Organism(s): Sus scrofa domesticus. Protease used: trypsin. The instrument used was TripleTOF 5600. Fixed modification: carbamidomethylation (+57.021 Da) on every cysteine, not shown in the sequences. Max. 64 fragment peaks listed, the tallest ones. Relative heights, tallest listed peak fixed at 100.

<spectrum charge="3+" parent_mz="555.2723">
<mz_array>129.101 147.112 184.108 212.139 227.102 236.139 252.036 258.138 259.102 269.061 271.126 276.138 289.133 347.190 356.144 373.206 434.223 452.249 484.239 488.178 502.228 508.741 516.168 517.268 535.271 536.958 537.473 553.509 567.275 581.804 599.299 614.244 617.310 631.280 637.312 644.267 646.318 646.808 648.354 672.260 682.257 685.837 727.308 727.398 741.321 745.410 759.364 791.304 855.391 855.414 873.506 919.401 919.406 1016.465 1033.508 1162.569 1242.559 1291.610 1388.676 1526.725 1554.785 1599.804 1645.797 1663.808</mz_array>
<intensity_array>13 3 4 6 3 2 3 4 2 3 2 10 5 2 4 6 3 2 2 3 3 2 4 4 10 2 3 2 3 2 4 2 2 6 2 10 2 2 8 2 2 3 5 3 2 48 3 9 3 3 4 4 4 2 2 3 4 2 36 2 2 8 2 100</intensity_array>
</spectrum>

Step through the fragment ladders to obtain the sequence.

The 3+ precursor ion, m/z 555.2723, has neutral mass 1662.795 Da.

y series, C-terminal residue first, counted from water plus a proton (19.018):
y1 147.112: +128.094 = K
y3 347.190: +200.078 = perhaps A + E (order unknown)
y4 434.223: +87.033 = S
y5 535.271: +101.048 = T
y6 648.354: +113.083 = L/I
y7 745.410: +97.056 = P
y8 873.506: +128.096 = K
y10 1162.569: +289.063 = perhaps C(+57.02) + E (order unknown)
y11 1291.610: +129.041 = E
Spacing between the final y ion and MH+: 372.19 = a gap (residues unknown)

b series from the N-terminal end, starting value H+ (1.007):
b2 276.138: +275.131 = perhaps F + Q, or K + M(+15.99) (order unknown)
b4 502.228: +226.090 = perhaps E + P (order unknown)
b5 631.280: +129.052 = E
b6 791.304: +160.024 = C(+57.02)
b7 919.401: +128.097 = K
b8 1016.465: +97.064 = P
b ion 1388.676: +372.211 = a gap (residues unknown)
MH+ - H2O - last b ion: 257.12 = perhaps A + W, or E + Q (order unknown)

Given the precursor mass, the b ion at 276.138 and the y ion at 1291.610 break bonds that are 97.06 apart: P
Given the precursor mass, the b ion at 1388.676 and the y ion at 347.190 break bonds that are 71.06 apart: A
Given the precursor mass, the b ion at 1388.676 and the y ion at 147.112 break bonds that are 129.02 apart: E

Reading, N- to C-terminus: [275.131]PEECKPLTSAEK (unresolved stretches are given as masses). Mass does not tell L from I, so L stands for either.

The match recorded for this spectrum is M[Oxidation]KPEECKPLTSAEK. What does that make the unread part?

- M[Oxidation]K: calculated 275.130, observed 275.131
Whole peptide: calculated 1662.796 Da, measured 1662.795.

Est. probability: 99%
Fragment ions: parent at 1663.81, y7 at 745.41, b12 at 1388.68, y1-H2O at 129.10, y5 at 535.27, b2 at 276.14, internal PEECK at 644.27, b6 at 791.30, y6 at 648.35, b2-CH4SO at 212.14, b5 at 631.28, y7 2+ at 373.21, internal CK at 289.13, b6-CH4SO at 727.31, y8 at 873.51, internal PLTSAE at 599.30, internal PEE at 356.14, y9 2+ at 517.27, b7 at 919.40, y4 at 434.22, internal PE at 227.10, y7-H2O at 727.40, y10 at 1162.57, b13 2+ at 759.36, b5-CH4SO at 567.28, y1 at 147.11, b4 at 502.23, b12-H2O 2+ at 685.84, b5-NH3 at 614.24, y11 2+ at 646.32, internal PEECKP at 741.32, y3 at 347.19, internal KPEE at 484.24, y11 at 1291.61, b8 at 1016.47, y11-H2O 2+ at 637.31